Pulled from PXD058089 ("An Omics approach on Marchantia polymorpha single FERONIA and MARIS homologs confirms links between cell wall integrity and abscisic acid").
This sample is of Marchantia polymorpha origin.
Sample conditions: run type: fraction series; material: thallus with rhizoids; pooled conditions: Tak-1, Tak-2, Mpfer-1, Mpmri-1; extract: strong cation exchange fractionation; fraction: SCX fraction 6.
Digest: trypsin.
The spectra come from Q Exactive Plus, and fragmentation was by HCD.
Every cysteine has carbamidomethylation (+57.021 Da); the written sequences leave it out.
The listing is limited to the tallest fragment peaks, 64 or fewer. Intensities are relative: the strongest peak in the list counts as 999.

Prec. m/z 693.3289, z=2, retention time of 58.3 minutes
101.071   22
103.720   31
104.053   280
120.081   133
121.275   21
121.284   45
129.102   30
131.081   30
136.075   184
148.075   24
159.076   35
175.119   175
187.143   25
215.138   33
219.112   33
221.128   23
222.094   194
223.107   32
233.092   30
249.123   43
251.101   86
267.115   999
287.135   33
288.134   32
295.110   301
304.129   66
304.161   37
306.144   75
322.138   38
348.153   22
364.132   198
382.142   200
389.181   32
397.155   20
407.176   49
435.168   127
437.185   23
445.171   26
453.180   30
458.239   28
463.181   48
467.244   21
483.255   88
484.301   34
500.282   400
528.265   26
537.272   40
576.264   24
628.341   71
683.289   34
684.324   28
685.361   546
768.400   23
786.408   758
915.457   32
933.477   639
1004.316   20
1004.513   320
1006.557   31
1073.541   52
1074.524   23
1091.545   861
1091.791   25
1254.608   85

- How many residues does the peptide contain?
  A total of 12 residues.

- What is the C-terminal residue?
  The residue is arginine (R).

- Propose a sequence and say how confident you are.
  MYSAFTGQPVER (prob. 0.99)

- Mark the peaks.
  - immonium Q, 101.071
- immonium M, 104.053
- immonium F, 120.081
- int(SA-CO), 131.081
- immonium Y, 136.075
- int(SA), 159.076
- y1, 175.119
- int(AF), 219.112
- int(FT-CO), 221.128
- int(YS-CO), 223.107
- int(YS-H2O), 233.092
- int(FT), 249.123
- int(YS), 251.101
- a2, 267.115
- y2-NH3, 287.135
- int(SAF-H2O), 288.134
- b2, 295.110
- int(YSA-H2O), 304.129
- y2, 304.161
- int(SAF), 306.144
- int(YSA), 322.138
- b3-H2O, 364.132
- b3, 382.142
- b4-H2O, 435.168
- b4, 453.180
- y8-H2O²⁺, 458.239
- y8²⁺, 467.244
- y4-NH3, 483.255
- y4, 500.282
- y10-H2O²⁺, 537.272
- y5, 628.341
- b6-H2O, 683.289
- precursor-H2O²⁺, 684.324
- y6, 685.361
- y7-H2O, 768.400
- y7, 786.408
- y8, 933.477
- y9, 1004.513
- y10-H2O, 1073.541
- y10-NH3, 1074.524
- y10, 1091.545
- y11, 1254.608

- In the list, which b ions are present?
  b2, b3 and b4.